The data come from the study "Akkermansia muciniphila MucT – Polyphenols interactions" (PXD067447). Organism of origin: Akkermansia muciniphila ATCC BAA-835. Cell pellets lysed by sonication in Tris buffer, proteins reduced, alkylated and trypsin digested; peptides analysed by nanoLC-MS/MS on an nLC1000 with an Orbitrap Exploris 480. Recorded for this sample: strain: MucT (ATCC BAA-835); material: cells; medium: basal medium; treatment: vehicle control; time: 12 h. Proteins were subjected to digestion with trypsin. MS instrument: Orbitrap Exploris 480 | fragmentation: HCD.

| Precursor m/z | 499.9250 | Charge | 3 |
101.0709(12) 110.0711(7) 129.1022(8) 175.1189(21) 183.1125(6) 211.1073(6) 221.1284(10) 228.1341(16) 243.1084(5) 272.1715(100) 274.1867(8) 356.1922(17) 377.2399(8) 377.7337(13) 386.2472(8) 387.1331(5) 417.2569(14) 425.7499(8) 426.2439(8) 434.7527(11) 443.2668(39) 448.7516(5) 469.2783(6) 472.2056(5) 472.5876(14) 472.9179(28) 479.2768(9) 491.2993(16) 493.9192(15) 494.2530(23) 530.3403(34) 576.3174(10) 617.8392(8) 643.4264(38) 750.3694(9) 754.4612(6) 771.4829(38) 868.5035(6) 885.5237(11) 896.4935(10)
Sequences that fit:
1. QAM(ox)GHGLREVEVR, probability 90%
Formula: C61H104N22O20S
Bond coverage: 4 of 12
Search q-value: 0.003
Protein's organism: Akkermansia muciniphila
Observed mass: 1496.753 Da
Order taken from the database: Q1-M3, G4-H5, G6-E11
Fragment ions: 101.0709 [a1]; 110.0711 [imm. H]; 175.1189 [y1]; 274.1867 [y2]; 387.1331 [b4-NH3]; 479.2768 [y8²⁺]; 493.9192 [p-H2O³⁺]; 494.2530 [p-NH3³⁺]; 576.3174 [y10²⁺]
Probably co-isolated: LNQLINKR [z=2] - 228.1341 [b2]; 356.1922 [b3]; 417.2569 [y3]; 469.2783 [b4]; 530.3403 [y4]; 643.4264 [y5]; 771.4829 [y6]; 885.5237 [y7]